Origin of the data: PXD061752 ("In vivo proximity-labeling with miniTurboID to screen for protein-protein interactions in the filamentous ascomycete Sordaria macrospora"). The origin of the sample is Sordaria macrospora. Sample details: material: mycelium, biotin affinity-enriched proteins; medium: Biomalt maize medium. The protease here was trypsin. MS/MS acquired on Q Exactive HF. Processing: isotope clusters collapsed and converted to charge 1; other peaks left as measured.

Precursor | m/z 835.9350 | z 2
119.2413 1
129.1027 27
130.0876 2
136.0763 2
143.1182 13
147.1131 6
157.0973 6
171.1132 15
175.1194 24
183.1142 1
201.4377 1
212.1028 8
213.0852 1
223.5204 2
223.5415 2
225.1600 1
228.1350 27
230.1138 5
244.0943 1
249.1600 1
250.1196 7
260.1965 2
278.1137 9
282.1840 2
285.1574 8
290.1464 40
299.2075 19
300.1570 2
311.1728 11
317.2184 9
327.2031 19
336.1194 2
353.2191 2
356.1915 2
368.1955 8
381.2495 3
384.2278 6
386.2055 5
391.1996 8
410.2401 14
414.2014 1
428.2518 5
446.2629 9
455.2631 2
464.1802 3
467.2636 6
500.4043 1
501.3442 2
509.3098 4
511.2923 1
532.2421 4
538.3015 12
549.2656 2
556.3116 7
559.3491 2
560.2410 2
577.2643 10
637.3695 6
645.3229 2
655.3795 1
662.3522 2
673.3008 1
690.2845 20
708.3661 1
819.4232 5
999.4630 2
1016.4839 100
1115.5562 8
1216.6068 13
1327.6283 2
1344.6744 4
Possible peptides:
1. AVGVQTVPTKPMGDDR (90%)
Modifications: none | Chemical formula: C70H119N21O24S | Intensity explained: 71% | Bonds covered: 9 of 15 | Source protein: Glucose-methanol-choline oxidoreductase N-terminal domain-containing protein (SMACR_06860, A0A8S8Z9Q7) | Order taken from the database: A1-V2, P8-K10, P11-D14
Explained peaks:
| m/z | ion |
|---|---|
| 175.1194 | y1 |
| 290.1464 | y2 |
| 690.2845 | y6 |
| 1016.4839 | y9 |
| 1115.5562 | y10 |
| 1216.6068 | y11 |
| 1344.6744 | y12 |
| 171.1132 | b2 |
| 228.1350 | b3 |
| 327.2031 | b4 |
| 455.2631 | b5 |
| 556.3116 | b6 |
| 655.3795 | b7 |
| 999.4630 | y9-NH3 |
| 1327.6283 | y12-NH3 |
| 538.3015 | b6-H2O |
| 637.3695 | b7-H2O |
| 143.1182 | a2 |
| 299.2075 | a4 |
| 129.1027 | VG-CO internal |
| 157.0973 | VG internal |
| 212.1028 | QT-H2O internal |
| 230.1138 | QT internal |
| 285.1574 | GVQ internal |
| 384.2278 | VGVQ internal |
| 386.2055 | GVQT internal |
| 428.2518 | VQTV internal |